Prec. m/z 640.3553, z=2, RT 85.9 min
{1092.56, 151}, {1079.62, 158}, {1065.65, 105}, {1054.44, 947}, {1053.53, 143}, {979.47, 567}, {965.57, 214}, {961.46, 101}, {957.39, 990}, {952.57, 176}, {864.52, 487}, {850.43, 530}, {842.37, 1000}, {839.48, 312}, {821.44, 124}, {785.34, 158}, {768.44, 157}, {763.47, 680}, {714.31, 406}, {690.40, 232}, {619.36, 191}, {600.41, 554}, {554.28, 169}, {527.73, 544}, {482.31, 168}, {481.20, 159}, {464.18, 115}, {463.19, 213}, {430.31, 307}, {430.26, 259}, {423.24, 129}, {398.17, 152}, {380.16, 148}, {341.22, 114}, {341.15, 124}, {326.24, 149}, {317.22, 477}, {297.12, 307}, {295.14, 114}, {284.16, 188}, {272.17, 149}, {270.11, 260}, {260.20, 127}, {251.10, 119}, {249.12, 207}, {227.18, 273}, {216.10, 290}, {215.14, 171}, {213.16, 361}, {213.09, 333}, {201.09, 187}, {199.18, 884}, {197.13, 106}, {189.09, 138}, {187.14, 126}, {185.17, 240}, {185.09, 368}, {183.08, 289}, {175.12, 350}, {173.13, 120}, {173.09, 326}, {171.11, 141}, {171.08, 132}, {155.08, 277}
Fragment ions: a2 at 173.09 | b2-H2O at 183.08 | b2 at 201.09 | y2 at 260.20 | b3-H2O at 297.12 | y3 at 317.22 | GILG internal at 341.22 | b4-H2O at 398.17 | y4 at 430.31 | y6 at 600.41 | y7 at 763.47 | y8 at 864.52 | y9 at 965.57 | y10 at 1079.62
Leading candidate: EANTTYGILGIK (99%)
Modified residues: none; Calculated mass: 1278.6820 Da; Precursor mass error: +11.0 ppm; Bond coverage: 8 of 11; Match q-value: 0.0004; Measured neutral mass: 1278.696 Da; Order not shown by the fragments: E1-A2, G7-I8, I11-K12

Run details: Proteolysis: trypsin. The instrument in this experiment was Q Exactive.